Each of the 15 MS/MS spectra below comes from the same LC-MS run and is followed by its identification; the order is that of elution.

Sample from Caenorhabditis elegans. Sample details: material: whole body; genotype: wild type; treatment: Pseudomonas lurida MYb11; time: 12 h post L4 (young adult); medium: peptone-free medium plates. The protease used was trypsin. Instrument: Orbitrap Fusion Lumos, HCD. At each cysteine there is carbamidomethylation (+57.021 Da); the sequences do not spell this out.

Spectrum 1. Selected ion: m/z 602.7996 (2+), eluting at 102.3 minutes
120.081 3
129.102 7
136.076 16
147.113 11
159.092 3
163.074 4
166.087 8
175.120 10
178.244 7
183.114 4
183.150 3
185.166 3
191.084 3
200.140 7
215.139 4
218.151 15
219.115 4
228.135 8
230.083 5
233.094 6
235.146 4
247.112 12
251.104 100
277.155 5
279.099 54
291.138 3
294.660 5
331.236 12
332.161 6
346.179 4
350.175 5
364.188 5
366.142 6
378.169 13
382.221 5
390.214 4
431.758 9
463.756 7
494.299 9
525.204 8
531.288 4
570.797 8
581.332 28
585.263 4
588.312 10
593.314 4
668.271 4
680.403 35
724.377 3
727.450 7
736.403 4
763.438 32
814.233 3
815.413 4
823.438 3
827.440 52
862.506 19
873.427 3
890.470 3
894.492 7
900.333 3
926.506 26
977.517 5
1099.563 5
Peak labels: 251.104: a2 | 279.099: b2 | 827.440: y7 | 680.403: y6 | 763.438: y7-64 | 581.332: y5 | 926.506: y8 | 862.506: y8-64 | 136.076: imm(Y) | 218.151: y2 | 378.169: b3 | 331.236: y3 | 247.112: internal VM[Oxidation] | 147.113: y1 | 494.299: y4 | 431.758: y8-64^2 | 525.204: b4 | 200.140: y2-18 | 129.102: y1-18 | 463.756: y8^2 | 350.175: a3 | 277.155: internal YL | 364.188: internal SYL | 346.179: internal VM[Oxidation]V | 219.115: internal VM[Oxidation]-28
Potential peptides: {"DYVM[Oxidation]VSYLAK": "99%"}
Elemental formula: C55H85N11O17S | Calculated mass: 1203.5846 Da | Organism: Caenorhabditis elegans | Order not fixed by the main ion series: D1-Y2

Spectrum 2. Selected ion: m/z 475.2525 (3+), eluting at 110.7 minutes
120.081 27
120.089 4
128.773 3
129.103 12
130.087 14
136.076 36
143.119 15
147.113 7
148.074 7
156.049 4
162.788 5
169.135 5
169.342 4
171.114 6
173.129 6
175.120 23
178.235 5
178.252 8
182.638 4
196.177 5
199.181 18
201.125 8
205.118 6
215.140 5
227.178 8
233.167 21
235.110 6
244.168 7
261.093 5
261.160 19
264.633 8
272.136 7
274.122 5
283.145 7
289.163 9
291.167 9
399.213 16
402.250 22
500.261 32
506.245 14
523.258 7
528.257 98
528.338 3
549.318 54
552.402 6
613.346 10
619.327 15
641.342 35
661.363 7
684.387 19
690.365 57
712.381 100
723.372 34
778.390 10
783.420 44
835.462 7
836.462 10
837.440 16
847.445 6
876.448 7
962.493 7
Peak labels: 712.381: b7 | 528.257: b5 | 549.318: y4 | 783.420: y6 | 136.076: imm(Y) | 641.342: b6 | 500.261: a5 | 120.081: imm(F) | 175.120: y1 | 402.250: y3 | 233.167: internal FL-28 | 261.160: internal FL | 684.387: a7 | 399.213: b4 | 613.346: a6 | 289.163: y2 | 264.633: b5^2 | 272.136: y2-17 | 235.110: internal AY
Potential peptides: {"RGANELAYFLNR": "99%"}
Elemental formula: C63H98N20O18 | Calculated mass: 1422.7368 Da | Organism: Caenorhabditis elegans | Order not fixed by the main ion series: R1-N4

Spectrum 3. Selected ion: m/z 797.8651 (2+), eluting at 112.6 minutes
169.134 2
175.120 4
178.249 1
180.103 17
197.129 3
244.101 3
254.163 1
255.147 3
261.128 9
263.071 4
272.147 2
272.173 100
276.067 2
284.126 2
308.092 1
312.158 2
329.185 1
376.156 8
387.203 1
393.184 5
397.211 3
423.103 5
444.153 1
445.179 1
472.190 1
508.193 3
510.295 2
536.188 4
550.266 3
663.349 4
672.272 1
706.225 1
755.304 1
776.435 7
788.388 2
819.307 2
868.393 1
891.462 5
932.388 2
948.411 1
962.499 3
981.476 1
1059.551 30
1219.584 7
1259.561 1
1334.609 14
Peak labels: 272.173: y2 | 1059.551: y9 | 1334.609: y11 | 261.128: b2 | 376.156: b3 | 1219.584: y10 | 776.435: y6 | 891.462: y7 | 423.103: internal M[Oxidation]DC | 263.071: internal M[Oxidation]D | 175.120: y1 | 663.349: y5 | 536.188: b4 | 508.193: a4 | 255.147: y2-17 | 962.499: y8 | 550.266: y4 | 197.129: b2-64 | 397.211: internal PADL | 312.158: b3-64 | 510.295: internal PADLI | 284.126: internal PAD | 819.307: b7 | 932.388: b8 | 276.067: internal DC | 254.163: y2-18 | 981.476: b9-64 | 472.190: b4-64 | 755.304: b7-64 | 1259.561: b11-64 | 387.203: y3 | 868.393: b8-64
Potential peptides: {"IM[Oxidation]DCPADLIYDPR": "99%"}
Elemental formula: C68H107N17O23S2 | Calculated mass: 1593.7167 Da | Organism: Caenorhabditis elegans | Order not fixed by the main ion series: I1-M2

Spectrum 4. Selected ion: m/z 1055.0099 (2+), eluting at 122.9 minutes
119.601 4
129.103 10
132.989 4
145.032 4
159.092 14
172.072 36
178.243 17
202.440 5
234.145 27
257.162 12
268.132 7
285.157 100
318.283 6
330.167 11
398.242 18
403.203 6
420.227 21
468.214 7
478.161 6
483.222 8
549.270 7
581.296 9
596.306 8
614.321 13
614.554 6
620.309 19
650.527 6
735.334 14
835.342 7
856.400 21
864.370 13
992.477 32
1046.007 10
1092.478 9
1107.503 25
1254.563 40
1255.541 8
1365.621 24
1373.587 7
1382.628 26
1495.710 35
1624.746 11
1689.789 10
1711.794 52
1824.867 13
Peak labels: 285.157: b3 | 1711.794: y14 | 1254.563: y10 | 172.072: b2 | 1495.710: y12 | 992.477: y8 | 234.145: y2 | 1382.628: y11 | 1107.503: y9 | 1365.621: y11-17 | 856.400: y14^2 | 420.227: y3 | 620.309: y5 | 398.242: b4 | 159.092: imm(W) | 735.334: y6 | 614.321: b6 | 1824.867: y15 | 864.370: y7 | 257.162: a3 | 330.167: internal ISE | 1624.746: y13 | 1689.789: b15 | 1046.007: precursor-18^2 | 129.103: y1-18 | 596.306: b6-18 | 549.270: y4 | 268.132: b3-17 | 403.203: y3-17
Potential peptides: {"NGLISELQFDKEDAEWSK": "99%"}
Elemental formula: C93H141N23O33 | Calculated mass: 2108.0062 Da | Organism: Caenorhabditis elegans | Order not fixed by the main ion series: N1-G2, S17-K18

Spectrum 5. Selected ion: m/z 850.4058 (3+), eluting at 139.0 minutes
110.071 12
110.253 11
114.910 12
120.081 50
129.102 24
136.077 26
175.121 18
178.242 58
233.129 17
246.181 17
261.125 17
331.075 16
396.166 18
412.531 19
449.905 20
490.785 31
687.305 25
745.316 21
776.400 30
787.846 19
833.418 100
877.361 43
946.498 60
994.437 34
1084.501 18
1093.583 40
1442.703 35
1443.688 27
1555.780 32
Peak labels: 833.418: y7 | 946.498: y8 | 120.081: imm(F) | 877.361: b8-18 | 1093.583: y9 | 1442.703: y12 | 994.437: b9 | 1555.780: y13 | 776.400: y6 | 136.077: imm(Y) | 129.102: y1-18 | 261.125: b2 | 246.181: y2 | 233.129: a2 | 110.071: imm(H)
Potential peptides: {"YPACSQTSVIDSFFLGHTEYVK": "90%"}
Elemental formula: C116H169N27O36S | Calculated mass: 2548.1944 Da | Organism: Caenorhabditis elegans | Order not fixed by the main ion series: Y1-P2, A3-V9, D11-F13, H17-Y20, V21-K22

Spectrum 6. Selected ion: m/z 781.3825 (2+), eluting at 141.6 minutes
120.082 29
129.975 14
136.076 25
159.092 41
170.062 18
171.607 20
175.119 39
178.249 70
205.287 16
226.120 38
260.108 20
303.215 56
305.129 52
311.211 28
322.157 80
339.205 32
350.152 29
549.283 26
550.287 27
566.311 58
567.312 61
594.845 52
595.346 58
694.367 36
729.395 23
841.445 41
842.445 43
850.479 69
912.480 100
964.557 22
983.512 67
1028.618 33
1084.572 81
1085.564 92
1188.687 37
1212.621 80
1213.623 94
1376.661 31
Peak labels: 912.480: y7 | 1213.623: y10 13C | 1084.572: y9 | 322.157: a2 | 1212.621: y10 | 983.512: y8 | 566.311: y4 | 842.445: y6 13C | 159.092: imm(W) | 841.445: y6 | 175.119: y1 | 226.120: internal QP | 694.367: y5 | 350.152: b2 | 120.082: imm(F) | 549.283: y4-17 | 136.076: imm(Y)
Potential peptides: {"WYQTAAFQPFFR": "99%"}
Elemental formula: C78H100N18O17 | Calculated mass: 1560.7514 Da | Organism: Caenorhabditis elegans | Order not fixed by the main ion series: W1-Y2, P9-F11

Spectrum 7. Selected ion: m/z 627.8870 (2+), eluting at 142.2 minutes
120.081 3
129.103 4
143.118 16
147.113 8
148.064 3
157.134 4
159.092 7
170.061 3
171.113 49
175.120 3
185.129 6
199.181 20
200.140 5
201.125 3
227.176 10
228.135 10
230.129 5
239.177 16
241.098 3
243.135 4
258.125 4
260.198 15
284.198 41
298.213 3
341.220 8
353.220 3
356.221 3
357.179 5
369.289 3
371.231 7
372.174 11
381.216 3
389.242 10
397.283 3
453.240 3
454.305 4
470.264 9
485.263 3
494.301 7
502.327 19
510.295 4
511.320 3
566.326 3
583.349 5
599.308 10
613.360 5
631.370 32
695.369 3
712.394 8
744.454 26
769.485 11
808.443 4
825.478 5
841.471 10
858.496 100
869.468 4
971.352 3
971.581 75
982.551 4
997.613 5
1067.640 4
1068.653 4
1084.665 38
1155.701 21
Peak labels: 858.496: y7 | 971.581: y8 | 171.113: b2 | 284.198: b3 | 1084.665: y9 | 631.370: y5 | 744.454: y6 | 1155.701: y10 | 199.181: internal LL-28 | 502.327: y4 | 143.118: a2 | 260.198: y2 | 227.176: internal LL | 389.242: y3 | 228.135: internal LN | 841.471: y7-17 | 470.264: internal LNIE | 341.220: internal LLN | 147.113: y1 | 371.231: y3-18 | 494.301: b5-17 | 185.129: internal AL | 200.140: internal LN-28 | 613.360: y5-18 | 357.179: internal NIE | 243.135: internal IE | 157.134: internal AL-28 | 454.305: internal LLNI | 129.103: y1-18 | 1067.640: y9-17 | 485.263: internal IELE | 397.283: b4 | 298.213: internal ALL | 369.289: a4 | 356.221: internal IEL
Potential peptides: {"VALLNIELELK": "99%"}
Elemental formula: C58H103N13O17 | Calculated mass: 1253.7595 Da | Organism: Caenorhabditis elegans | Order not fixed by the main ion series: none

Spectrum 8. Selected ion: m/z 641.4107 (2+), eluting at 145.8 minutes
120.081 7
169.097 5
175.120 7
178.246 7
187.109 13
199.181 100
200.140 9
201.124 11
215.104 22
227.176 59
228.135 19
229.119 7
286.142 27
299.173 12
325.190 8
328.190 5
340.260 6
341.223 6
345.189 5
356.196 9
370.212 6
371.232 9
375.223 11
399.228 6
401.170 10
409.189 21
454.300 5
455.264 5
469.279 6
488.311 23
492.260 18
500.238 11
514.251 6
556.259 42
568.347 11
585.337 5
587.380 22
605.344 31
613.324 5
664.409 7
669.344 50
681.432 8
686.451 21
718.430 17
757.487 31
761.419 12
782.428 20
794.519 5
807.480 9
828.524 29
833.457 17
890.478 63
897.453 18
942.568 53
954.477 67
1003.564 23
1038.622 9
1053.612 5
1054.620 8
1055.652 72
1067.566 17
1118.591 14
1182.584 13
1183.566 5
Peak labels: 199.181: a2 | 1055.652: y10 | 227.176: b2 | 942.568: y9 | 757.487: y7 | 828.524: y8 | 488.311: y4 | 587.380: y5 | 686.451: y6 | 299.173: internal LNA | 375.223: y3 | 356.196: internal NAAV | 1038.622: y10-17 | 370.212: internal LNAA | 340.260: b3 | 341.223: internal ILN | 794.519: b8 | 454.300: b4
Potential peptides: {"LILNAAVVLLDK": "99%"}
Elemental formula: C60H108N14O16 | Calculated mass: 1280.8068 Da | Organism: Caenorhabditis elegans | Order not fixed by the main ion series: L10-K12
Probable co-eluting peptide: VDIGDILFSM[Oxidation]R [z=2] - 175.120: y1 | 215.104: b2 | 328.190: b3 | 409.189: y3 | 500.238: b5 | 556.259: y4 | 613.324: b6 | 669.344: y5 | 782.428: y6 | 897.453: y7 | 954.477: y8 | 1067.566: y9 | 1182.584: y10

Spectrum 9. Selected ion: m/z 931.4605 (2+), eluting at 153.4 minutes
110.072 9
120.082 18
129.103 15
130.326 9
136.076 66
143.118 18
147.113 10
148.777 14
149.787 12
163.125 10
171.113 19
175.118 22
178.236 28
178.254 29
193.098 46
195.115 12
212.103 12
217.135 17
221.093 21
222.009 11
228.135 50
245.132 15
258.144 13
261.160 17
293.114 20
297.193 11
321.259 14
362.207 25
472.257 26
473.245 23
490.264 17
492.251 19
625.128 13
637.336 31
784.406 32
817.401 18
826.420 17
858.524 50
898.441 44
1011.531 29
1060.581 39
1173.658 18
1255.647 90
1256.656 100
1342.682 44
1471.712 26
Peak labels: 1256.656: y10 13C | 1255.647: y10 | 136.076: imm(Y) | 228.135: b3 | 193.098: internal GY-28 | 898.441: y7 | 1342.682: y11 | 784.406: y6 | 637.336: y5 | 1011.531: y8 | 472.257: y4-18 | 1471.712: y12 | 362.207: y3 | 221.093: internal GY | 293.114: internal YE | 171.113: b2 | 143.118: a2 | 120.082: imm(F) | 217.135: internal PF-28 | 261.160: internal FL | 490.264: y4 | 129.103: y1-18 | 245.132: internal PF | 258.144: y2-17 | 147.113: y1
Potential peptides: {"GLGYESPFLNFFQSQK": "99%"}
Elemental formula: C88H124N20O25 | Calculated mass: 1860.9046 Da | Organism: Caenorhabditis elegans | Order not fixed by the main ion series: G1-L2, P7-F8, S14-Q15

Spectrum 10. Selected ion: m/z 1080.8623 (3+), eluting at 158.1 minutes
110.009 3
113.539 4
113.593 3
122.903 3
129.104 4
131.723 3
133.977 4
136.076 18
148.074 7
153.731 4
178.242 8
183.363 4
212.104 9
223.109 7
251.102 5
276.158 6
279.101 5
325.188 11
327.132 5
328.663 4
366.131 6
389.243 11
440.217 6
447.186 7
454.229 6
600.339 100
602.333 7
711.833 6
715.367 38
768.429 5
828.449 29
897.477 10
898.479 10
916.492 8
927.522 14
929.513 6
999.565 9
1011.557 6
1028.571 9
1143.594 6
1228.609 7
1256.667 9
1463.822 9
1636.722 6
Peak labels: 600.339: y5 | 715.367: y6 | 828.449: y7 | 136.076: imm(Y) | 927.522: y8 | 325.188: internal PNL | 389.243: y3 | 898.479: b9-18 13C | 897.477: b9-18 | 212.104: internal PN | 1028.571: b10 | 1228.609: y11 | 223.109: internal YS-28 | 454.229: internal PNLE | 366.131: internal SYD | 440.217: internal IDPN | 276.158: y2 | 768.429: b8-18 | 327.132: internal DPN | 279.101: internal YD | 251.102: internal YS | 129.104: y1-18
Potential peptides: {"LGTISSNLELIDVYSYDEDDAVIDPNLEK": "90%"}
Elemental formula: C142H222N32O54 | Calculated mass: 3239.5609 Da | Organism: Caenorhabditis elegans | Order not fixed by the main ion series: L1-L10, I11-E18, D19-A21, P25-N26, E28-K29

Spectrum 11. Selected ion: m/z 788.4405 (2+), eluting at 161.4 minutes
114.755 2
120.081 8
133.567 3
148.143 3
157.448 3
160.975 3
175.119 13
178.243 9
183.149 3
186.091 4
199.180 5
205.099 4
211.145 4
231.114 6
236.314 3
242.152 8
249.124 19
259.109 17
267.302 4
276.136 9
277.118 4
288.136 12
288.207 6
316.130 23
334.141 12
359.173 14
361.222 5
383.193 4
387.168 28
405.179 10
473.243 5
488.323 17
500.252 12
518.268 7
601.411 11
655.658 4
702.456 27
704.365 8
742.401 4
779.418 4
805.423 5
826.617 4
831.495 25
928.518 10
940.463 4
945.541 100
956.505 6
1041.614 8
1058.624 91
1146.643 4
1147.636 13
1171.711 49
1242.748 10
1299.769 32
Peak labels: 945.541: y8 | 1058.624: y9 | 1171.711: y10 | 1299.769: y12 | 387.168: b4-18 | 702.456: y6 | 831.495: y7 | 316.130: b3-18 | 249.124: a2 | 259.109: b2-18 | 488.323: y4 | 175.119: y1 | 500.252: b5-18 | 334.141: b3 | 601.411: y5 | 405.179: b4 | 928.518: y8-17 | 1242.748: y11 | 276.136: internal FGA | 1041.614: y9-17 | 242.152: internal GAL | 120.081: imm(F) | 518.268: b5 | 288.207: y2 | 277.118: b2 | 205.099: internal FG
Potential peptides: {"EFGALLNETISLIR": "99%"}
Elemental formula: C71H118N18O22 | Calculated mass: 1574.8668 Da | Organism: Caenorhabditis elegans | Order not fixed by the main ion series: E1-F2, S11-L12

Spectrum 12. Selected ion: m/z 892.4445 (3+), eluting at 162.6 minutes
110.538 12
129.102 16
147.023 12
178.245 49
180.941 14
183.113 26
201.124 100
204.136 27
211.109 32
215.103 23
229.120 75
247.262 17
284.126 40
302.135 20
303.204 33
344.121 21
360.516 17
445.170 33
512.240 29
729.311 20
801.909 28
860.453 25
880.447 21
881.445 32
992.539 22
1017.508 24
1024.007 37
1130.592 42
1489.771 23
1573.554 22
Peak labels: 201.124: a2 | 229.120: b2 | 1130.592: y10 | 284.126: internal VDS-18 | 303.204: y3 | 445.170: internal TNND | 211.109: b2-18 | 512.240: b5-18 | 204.136: y2 | 1017.508: y9 | 215.103: internal VD | 1489.771: y13 | 880.447: y8 | 344.121: internal NND | 302.135: internal VDS | 129.102: y1-18
Potential peptides: {"EVVDSVTNNDIIM[Oxidation]VLHSFDLDVGK": "90%"}
Elemental formula: C116H187N29O41S | Calculated mass: 2674.3160 Da | Organism: Caenorhabditis elegans | Order not fixed by the main ion series: E1-V2, V3-I11, I12-V14, S17-D21, G23-K24

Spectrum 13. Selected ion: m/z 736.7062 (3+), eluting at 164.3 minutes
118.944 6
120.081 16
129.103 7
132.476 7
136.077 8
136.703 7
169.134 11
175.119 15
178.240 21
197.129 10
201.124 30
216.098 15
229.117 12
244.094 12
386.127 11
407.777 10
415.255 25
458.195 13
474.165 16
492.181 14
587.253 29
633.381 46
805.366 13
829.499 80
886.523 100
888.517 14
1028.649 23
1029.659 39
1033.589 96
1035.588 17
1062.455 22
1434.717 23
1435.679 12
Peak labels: 886.523: y8 | 1033.589: y9 | 829.499: y7 | 633.381: y5 | 587.253: b5-18 | 415.255: y7^2 | 1062.455: b9 | 120.081: imm(F) | 474.165: b4-18 | 175.119: y1 | 216.098: a2 | 492.181: b4 | 244.094: b2 | 169.134: internal PV-28 | 197.129: internal PV
Potential peptides: {"DQM[Oxidation]TIAQEEIFGPVMTIIR": "90%"}
Elemental formula: C96H158N24O31S2 | Calculated mass: 2207.0966 Da | Organism: Caenorhabditis elegans | Order not fixed by the main ion series: D1-Q2, M3-T4, I5-E9, P13-V14, M15-I18

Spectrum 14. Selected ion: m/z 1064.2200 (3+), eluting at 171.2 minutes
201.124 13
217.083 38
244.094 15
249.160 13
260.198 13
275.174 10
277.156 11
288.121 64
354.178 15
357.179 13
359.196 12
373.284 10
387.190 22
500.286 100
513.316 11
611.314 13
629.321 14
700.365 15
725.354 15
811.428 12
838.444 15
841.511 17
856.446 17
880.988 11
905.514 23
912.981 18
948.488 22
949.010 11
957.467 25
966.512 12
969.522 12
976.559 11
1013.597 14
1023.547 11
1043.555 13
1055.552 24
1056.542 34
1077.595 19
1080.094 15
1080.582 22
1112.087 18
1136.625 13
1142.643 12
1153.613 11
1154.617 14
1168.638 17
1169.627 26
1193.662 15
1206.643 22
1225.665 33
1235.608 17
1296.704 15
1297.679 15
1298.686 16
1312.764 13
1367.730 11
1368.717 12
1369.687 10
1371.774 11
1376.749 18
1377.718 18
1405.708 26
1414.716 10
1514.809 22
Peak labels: 500.286: y4 | 1056.542: y9 | 1169.627: y10 | 957.467: y8 | 912.981: y17^2 | 856.446: y16^2 | 1298.686: y11 13C | 354.178: internal PQQ | 1297.679: y11 | 700.365: y6 | 629.321: y5 | 357.179: internal VEQ | 249.160: a2 | 611.314: y5-18 | 359.196: internal SSIA | 1368.717: y12 | 277.156: b2 | 275.174: y2
Potential peptides: {"YLTSTSLAELLSSIAANSAQIVEQAEPQQK": "90%"}
Elemental formula: C138H228N36O50 | Calculated mass: 3189.6405 Da | Organism: Caenorhabditis elegans | Order not fixed by the main ion series: Y1-L2, T3-S13, A15-S18, E23-Q24, P27-Q28, Q29-K30

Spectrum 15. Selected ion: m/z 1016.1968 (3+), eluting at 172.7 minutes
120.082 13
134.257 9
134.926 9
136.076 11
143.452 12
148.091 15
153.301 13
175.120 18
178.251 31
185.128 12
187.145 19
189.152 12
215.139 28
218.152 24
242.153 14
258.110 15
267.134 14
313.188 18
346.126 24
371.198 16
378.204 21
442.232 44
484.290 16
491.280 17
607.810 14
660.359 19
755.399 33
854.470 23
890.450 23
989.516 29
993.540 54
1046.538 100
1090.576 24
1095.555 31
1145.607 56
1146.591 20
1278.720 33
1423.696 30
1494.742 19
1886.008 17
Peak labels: 1046.538: y10 | 1145.607: y11 | 442.232: b4 | 755.399: b7 | 1095.555: b11-18 | 1423.696: y13 | 989.516: y9 | 346.126: internal ETD | 218.152: y2 | 890.450: y8 | 854.470: b8 | 1146.591: y23^2 | 1494.742: y14 | 660.359: y6 | 313.188: b3 | 258.110: internal QE | 185.128: b2 | 136.076: imm(Y)
Potential peptides: {"AIQEIEAVSTAILAAAADYVGVETDEVVAK": "90%"}
Elemental formula: C134H220N32O48 | Calculated mass: 3045.5758 Da | Organism: Caenorhabditis elegans | Order not fixed by the main ion series: A1-I2, I5-A7, S9-A16, D18-Y19, E23-T24, D25-V28, A29-K30